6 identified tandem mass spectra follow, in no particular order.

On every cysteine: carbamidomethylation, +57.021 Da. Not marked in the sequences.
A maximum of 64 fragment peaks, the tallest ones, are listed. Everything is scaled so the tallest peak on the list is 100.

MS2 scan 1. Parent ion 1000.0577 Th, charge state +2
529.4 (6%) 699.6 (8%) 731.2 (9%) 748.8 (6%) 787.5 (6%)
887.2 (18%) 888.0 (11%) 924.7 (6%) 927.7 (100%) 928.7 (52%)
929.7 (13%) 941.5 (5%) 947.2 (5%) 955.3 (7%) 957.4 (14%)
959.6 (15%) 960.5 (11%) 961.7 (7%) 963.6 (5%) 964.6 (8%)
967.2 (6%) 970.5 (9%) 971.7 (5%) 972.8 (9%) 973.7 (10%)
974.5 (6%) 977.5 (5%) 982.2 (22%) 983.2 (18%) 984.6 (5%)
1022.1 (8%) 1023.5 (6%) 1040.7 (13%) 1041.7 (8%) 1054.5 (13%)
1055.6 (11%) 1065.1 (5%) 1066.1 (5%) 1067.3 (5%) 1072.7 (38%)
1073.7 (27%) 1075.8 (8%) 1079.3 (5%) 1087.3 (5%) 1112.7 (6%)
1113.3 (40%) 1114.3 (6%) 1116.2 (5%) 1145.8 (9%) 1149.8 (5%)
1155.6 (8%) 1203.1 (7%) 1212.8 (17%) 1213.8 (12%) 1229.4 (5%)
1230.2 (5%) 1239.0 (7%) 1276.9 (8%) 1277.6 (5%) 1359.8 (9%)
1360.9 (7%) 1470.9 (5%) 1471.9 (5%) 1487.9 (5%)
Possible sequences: {"IIVGEQFGDIPMGLQIIR": "secure"}
PTMs: none
Chemical formula: C91H151N23O25S
Precursor mass error: +1.8 ppm
From protein: U6 snRNA-associated Sm-like protein LSm1 (LSM1, A8IVB1)
Explained peaks: 529.4 [y4] | 699.6 [y6] | 927.7 [y8] | 1040.7 [y9] | 1212.8 [y11] | 1359.8 [y12] | 1487.9 [y13] | 887.2 [y16²⁺] | 787.5 [b7] | 959.6 [b9] | 1072.7 [b10] | 941.5 [b9-H2O] | 928.7 [y8 isotope] | 960.5 [b9 isotope] | 1041.7 [y9 isotope] | 1073.7 [b10 isotope] | 1213.8 [y11 isotope] | 1360.9 [y12 isotope]

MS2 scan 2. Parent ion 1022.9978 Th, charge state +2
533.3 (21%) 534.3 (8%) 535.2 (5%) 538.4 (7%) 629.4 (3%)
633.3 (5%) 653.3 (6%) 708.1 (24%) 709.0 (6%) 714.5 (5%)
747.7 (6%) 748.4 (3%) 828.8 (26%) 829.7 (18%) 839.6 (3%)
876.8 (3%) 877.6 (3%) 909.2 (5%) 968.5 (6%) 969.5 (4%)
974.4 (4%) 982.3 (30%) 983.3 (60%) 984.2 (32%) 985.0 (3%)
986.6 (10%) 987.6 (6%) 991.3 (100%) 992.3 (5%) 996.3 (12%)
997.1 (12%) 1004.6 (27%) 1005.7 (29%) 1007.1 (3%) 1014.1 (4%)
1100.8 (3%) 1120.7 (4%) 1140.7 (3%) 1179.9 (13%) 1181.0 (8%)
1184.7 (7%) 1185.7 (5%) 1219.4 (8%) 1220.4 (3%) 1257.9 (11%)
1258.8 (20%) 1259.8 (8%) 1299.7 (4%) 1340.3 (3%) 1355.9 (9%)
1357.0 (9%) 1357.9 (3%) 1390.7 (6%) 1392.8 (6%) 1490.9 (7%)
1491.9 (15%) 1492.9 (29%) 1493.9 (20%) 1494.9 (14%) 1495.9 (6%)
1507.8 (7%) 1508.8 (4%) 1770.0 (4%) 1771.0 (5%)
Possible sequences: {"EVTLGFVDLM[+15.9949]RDDYVEK": "probable"}
PTMs: oxidation on M10
Chemical formula: C90H141N21O31S
Precursor mass error: -0.6 ppm
From protein: Ribulose bisphosphate carboxylase large chain (rbcL, P00877)
Explained peaks: 538.4 [y4] | 653.3 [y5] | 1184.7 [y9] | 1299.7 [y10] | 909.2 [y15²⁺] | 974.4 [b9] | 1392.8 [b12] | 1507.8 [b13] | 1770.0 [b15] | 629.4 [b6-H2O] | 1014.1 [parent-H2O²⁺] | 1185.7 [y9 isotope] | 1508.8 [b13 isotope] | 1771.0 [b15 isotope]

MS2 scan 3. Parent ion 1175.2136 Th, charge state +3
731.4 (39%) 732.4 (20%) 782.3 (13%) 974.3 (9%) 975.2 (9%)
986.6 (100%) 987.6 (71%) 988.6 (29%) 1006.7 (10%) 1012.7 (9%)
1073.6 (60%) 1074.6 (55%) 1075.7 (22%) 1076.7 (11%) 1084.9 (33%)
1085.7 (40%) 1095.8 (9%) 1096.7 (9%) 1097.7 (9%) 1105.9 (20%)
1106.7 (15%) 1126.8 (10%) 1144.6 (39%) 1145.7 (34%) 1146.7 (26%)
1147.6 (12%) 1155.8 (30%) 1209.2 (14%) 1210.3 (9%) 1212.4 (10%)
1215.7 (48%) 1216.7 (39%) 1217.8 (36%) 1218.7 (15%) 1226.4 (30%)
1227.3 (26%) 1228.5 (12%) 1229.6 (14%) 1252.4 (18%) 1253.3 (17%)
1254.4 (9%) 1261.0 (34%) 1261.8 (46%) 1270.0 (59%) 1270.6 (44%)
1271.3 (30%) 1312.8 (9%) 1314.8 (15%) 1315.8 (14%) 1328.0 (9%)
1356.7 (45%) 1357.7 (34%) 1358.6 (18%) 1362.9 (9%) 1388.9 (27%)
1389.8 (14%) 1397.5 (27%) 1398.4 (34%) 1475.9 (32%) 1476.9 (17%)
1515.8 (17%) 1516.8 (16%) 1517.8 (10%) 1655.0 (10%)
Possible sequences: {"KDETTPAQGDNAQPAQLEEGEVAASPSAPSVDDAK": "probable"}
PTMs: none
Chemical formula: C145H231N41O61
Precursor mass error: -1.3 ppm
From protein: MI domain-containing protein (CHLRE_17g696250v5, A0A2K3CNL9)
Explained peaks: 731.4 [y7] | 986.6 [y10] | 1073.6 [y11] | 1144.6 [y12] | 1215.7 [y13] | 1314.8 [y14] | 1084.9 [y22²⁺] | 1356.7 [b13] | 1012.7 [b19²⁺] | 1105.9 [b21²⁺] | 1226.4 [b24²⁺] | 1270.0 [b25²⁺] | 1397.5 [b28²⁺] | 1096.7 [b21-H2O²⁺] | 732.4 [y7 isotope] | 987.6 [y10 isotope] | 1145.7 [y12 isotope] | 1216.7 [y13 isotope] | 1315.8 [y14 isotope] | 1357.7 [b13 isotope]

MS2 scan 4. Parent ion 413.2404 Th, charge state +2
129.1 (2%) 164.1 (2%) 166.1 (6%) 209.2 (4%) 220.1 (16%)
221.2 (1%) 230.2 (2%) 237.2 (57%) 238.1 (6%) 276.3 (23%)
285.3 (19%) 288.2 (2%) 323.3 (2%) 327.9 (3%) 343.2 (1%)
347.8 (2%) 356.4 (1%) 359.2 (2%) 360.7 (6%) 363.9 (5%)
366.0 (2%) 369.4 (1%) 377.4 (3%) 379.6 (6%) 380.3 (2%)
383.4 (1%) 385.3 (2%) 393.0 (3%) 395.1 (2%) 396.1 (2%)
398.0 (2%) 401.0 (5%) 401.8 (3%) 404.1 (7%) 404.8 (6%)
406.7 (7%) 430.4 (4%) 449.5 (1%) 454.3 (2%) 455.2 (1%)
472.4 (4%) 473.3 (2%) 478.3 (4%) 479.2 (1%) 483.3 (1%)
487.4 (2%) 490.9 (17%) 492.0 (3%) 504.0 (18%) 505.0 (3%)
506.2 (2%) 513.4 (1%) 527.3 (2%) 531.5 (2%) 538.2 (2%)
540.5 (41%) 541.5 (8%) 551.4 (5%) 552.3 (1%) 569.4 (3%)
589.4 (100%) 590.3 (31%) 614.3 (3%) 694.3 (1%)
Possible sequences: {"VHPLGFR": "probable"}
PTMs: none
Chemical formula: C39H60N12O8
Precursor mass error: +0.7 ppm
From protein: Small ribosomal subunit protein uS3c (rps3, Q08365)
Explained peaks: 589.4 [y5] | 363.9 [y6²⁺] | 237.2 [b2] | 220.1 [b2-NH3] | 209.2 [a2] | 590.3 [y5 isotope]

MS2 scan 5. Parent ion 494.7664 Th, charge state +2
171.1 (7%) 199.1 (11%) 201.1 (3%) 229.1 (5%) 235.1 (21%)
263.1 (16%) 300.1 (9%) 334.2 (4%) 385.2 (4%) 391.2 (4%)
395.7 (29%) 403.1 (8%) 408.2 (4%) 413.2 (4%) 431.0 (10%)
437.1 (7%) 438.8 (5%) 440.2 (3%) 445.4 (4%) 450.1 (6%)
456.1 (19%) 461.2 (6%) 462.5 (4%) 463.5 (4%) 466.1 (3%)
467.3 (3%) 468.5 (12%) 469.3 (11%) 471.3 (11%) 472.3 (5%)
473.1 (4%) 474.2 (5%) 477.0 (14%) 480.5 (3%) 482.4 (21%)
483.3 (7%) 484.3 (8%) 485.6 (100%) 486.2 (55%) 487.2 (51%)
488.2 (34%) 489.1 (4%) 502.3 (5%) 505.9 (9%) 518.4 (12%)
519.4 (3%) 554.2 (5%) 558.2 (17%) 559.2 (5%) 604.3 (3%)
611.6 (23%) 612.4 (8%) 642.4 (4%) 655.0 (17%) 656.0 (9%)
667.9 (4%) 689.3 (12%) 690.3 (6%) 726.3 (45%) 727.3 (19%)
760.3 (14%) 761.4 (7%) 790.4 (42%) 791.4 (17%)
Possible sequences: {"VVTMAPGTGR": "secure"}
PTMs: none
Chemical formula: C41H73N13O13S
Precursor mass error: +1.1 ppm
Explained peaks: 487.2 [y5] | 558.2 [y6] | 689.3 [y7] | 790.4 [y8] | 395.7 [y8²⁺] | 199.1 [b2] | 300.1 [b3] | 431.0 [b4] | 502.3 [b5] | 235.1 [y5-H2O²⁺] | 413.2 [b4-H2O] | 171.1 [a2] | 403.1 [a4] | 485.6 [parent-H2O²⁺] | 559.2 [y6 isotope] | 690.3 [y7 isotope] | 791.4 [y8 isotope]

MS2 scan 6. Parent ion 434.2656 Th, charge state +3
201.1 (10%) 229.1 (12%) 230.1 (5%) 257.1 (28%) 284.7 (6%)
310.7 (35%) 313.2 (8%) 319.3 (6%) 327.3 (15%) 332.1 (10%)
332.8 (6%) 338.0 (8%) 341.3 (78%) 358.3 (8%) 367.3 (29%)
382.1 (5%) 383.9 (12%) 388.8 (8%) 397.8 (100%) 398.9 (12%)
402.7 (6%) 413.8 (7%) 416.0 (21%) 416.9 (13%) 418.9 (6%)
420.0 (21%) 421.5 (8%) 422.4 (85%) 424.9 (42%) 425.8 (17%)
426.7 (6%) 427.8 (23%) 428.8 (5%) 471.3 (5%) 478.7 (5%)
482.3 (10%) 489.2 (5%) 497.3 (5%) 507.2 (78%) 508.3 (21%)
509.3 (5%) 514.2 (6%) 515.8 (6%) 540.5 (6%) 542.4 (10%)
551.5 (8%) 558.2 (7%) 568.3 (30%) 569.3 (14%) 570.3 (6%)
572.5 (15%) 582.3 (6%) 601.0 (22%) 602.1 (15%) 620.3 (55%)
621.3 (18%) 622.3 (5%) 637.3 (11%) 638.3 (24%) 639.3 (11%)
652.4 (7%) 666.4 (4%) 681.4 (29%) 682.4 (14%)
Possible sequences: {"AKVPTAILSTTAK": "secure"}
PTMs: none
Chemical formula: C58H105N15O18
Precursor mass error: -0.9 ppm
From protein: 26S proteasome non-ATPase regulatory subunit 1 homolog (CHLRE_17g727950v5, A0A2K3CQS9)
Explained peaks: 319.3 [y3] | 507.2 [y5] | 620.3 [y6] | 310.7 [y6²⁺] | 367.3 [y7²⁺] | 402.7 [y8²⁺] | 497.3 [b5] | 568.3 [b6] | 284.7 [b6²⁺] | 681.4 [b7] | 341.3 [b7²⁺] | 397.8 [b8²⁺] | 201.1 [y2-NH3] | 489.2 [y5-H2O] | 388.8 [b8-H2O²⁺] | 542.4 [b11²⁺ or y11-H2O²⁺] | 508.3 [y5 isotope] | 569.3 [b6 isotope] | 621.3 [y6 isotope] | 682.4 [b7 isotope]

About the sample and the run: The sample is from Chlamydomonas reinhardtii. Peptides were produced with trypsin as the protease. MS2 resolution: low (0.5 m/z tolerance).